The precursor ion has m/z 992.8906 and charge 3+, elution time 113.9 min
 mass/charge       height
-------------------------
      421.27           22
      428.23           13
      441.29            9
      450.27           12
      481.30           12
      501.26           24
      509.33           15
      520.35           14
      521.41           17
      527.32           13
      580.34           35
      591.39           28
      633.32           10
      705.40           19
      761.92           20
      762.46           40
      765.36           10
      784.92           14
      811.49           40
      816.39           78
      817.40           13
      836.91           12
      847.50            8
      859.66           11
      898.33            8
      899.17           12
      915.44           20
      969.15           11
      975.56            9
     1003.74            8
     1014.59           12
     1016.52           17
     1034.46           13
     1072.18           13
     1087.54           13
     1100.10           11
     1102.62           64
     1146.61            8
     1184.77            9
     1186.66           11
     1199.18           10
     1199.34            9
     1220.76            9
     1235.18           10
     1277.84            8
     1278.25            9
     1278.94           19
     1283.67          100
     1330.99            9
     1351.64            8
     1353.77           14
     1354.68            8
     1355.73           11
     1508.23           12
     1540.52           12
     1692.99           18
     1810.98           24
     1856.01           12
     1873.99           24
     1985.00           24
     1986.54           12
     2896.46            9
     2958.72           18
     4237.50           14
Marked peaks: 501.26 y4, 816.39 y7, 915.44 y8, 1016.52 y9, 1087.54 y10, 1283.67 y12, 1354.68 y13, 580.34 b7, 1102.62 b12, 1692.99 b18, 633.32 y12-18^2, 1856.01 y18-18, 520.35 internal-PPIIV
Interpretation: APAVAVAPTPVQPPIIVAPVATVPAM(+15.99)PQEK picked at isotope +1 (prob. 90%)
Modified residues: oxidation on M26
Chemical formula: C137H227N33O38S
Theoretical neutral mass: 2974.6566 Da
Source protein: Ribosome-binding protein 1 (RRBP1, Q9P2E9)
Neutral mass: 2975.650 Da (M+1 peak)
Order not fixed by the main ion series: A1-A7, P8-Q12, P13-V17, P19-V20, P24-M26, P27-K30

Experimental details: Sample origin: Homo sapiens. The sample: material: esophageal biopsy. Enzymatic digestion was performed using trypsin. Spectrometer: timsTOF Pro 2.